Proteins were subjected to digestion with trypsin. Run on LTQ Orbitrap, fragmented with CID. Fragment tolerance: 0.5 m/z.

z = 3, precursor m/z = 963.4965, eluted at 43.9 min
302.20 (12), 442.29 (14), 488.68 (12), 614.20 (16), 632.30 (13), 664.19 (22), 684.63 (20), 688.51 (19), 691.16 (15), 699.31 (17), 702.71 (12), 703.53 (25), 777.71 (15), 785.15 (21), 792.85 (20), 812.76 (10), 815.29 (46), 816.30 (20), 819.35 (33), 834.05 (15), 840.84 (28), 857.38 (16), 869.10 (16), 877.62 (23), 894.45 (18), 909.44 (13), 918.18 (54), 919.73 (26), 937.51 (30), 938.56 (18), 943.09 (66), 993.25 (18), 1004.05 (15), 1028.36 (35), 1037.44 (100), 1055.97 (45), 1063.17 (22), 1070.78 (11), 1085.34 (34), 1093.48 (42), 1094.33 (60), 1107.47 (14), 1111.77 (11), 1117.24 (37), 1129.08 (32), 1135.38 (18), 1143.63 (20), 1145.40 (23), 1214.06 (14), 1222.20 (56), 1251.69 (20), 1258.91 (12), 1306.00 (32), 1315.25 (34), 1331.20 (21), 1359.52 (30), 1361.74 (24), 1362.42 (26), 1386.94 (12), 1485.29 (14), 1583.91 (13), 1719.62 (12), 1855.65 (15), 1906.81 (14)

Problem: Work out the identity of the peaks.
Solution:
- y7, 819.35
- y16++, 937.51
- y18++ +AQ, 1037.44
- y19++ +I, 1093.48
- y20++ +A, 1129.08
- y21++ +W, 1222.20
- y21+++, 815.29
- b6, 632.30
- b11, 1143.63
- b13++ +FN, 702.71
- b6-H2O, 614.20
- y23++ or b24++, 1315.25

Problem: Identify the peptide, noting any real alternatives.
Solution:
- SGDSVWAIAQKFNTTINHVETTNNIK	secure, 99%

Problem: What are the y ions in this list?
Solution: y7, y16, y18, y19, y20 and y21.

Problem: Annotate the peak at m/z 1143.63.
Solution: The ion at m/z 1143.63 is b11, corresponding to the first 11 residues (SGDSVWAIAQK), charge 1+.

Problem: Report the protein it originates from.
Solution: Extracellular transglycosylase, with LysM peptidoglycan binding domain (lp_3014, F9USE1), residues 36 to 61.

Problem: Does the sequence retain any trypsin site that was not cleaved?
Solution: Yes, 1: after K11.